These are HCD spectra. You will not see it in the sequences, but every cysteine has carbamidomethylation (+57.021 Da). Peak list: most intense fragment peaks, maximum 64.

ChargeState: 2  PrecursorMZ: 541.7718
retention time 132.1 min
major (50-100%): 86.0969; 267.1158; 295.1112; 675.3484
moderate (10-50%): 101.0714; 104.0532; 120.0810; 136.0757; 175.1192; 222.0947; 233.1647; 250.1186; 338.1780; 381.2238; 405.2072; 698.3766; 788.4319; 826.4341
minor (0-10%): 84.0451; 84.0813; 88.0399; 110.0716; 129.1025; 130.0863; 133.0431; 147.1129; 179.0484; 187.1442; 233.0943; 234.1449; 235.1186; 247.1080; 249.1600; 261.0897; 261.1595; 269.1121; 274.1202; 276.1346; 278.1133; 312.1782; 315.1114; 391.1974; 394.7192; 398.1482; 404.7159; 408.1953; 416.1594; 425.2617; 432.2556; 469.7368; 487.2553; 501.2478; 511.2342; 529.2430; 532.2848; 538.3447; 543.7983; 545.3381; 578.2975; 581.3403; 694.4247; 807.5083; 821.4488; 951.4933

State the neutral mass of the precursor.
Using (m/z − 1.00728) × 2, the mass is 1081.529 Da.

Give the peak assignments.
[(267.1158, "a2+"), (675.3484, "y6+"), (86.0969, "imm. L/I"), (295.1112, "b2+"), (104.0532, "imm. M"), (136.0757, "imm. Y"), (788.4319, "y7+"), (338.1780, "y6++"), (147.1129, "y1+"), (129.1025, "y1-H2O+"), (578.2975, "y5+"), (408.1953, "b3+"), (84.0813, "imm. K-NH3"), (315.1114, "int(PGC)"), (130.0863, "y1-NH3+"), (133.0431, "imm. C(cam)"), (416.1594, "int(PGCT)"), (529.2430, "int(PGCTI)"), (951.4933, "y8+"), (394.7192, "y7++")]

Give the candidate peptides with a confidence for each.
MYLPGCTIK, 0.98

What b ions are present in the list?
b2 and b3.

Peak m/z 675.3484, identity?
The ion observed at m/z 675.3484 is y6+. It represents the last 6 residues (PGCTIK), charge 1+.